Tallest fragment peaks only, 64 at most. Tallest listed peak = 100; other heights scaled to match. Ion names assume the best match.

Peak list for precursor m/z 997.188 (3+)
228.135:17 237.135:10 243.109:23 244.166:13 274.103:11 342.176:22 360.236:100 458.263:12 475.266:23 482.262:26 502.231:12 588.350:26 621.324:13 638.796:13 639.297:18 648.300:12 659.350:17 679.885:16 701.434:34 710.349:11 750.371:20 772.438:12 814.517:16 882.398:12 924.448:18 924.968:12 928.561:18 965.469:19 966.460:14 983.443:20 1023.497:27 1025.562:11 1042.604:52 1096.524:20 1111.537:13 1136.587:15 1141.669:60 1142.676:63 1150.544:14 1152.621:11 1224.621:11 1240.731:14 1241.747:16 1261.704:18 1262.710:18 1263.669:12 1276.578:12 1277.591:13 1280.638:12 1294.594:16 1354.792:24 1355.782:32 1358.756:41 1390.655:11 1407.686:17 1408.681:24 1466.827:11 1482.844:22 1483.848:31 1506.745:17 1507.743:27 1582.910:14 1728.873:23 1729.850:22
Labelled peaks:
mz,ion
1142.676,y9
1241.747,y10 +V
1355.782,y11 +N
1483.848,y12 +Q
1582.910,y13 +V
458.263,b4
621.324,b5 +Y
750.371,b6 +E
965.469,b8 +SQ
1150.544,b10 +GQ
1294.594,b12 +GS
1407.686,b13 +I
1506.745,b14 +V
924.448,b17++ +QNV
1025.562,y8-H2O
1466.827,y12-NH3
1276.578,b12-H2O
1277.591,b12-NH3
638.796,b12-H2O++
639.297,b12-NH3++
1390.655,b13-NH3
243.109,internal GQG
342.176,internal VQN
1408.681,b13 isotope
1507.743,b14 isotope
Proposed peptide: KSLEYESQGQGSIVQNVVNNLIIDK[Carboxymethyl]R
Estimated confidence: 35%
Alternatives: nothing close
Neutral mass: 2988.542 Da

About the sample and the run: The sample was taken from Bombyx mori. Recorded for this sample: material: whole animal; time: egg, freshly laid (white); stage: egg. The protein sample was treated with trypsin for digestion. Instrument: Orbitrap Exploris 480; fragmentation: HCD.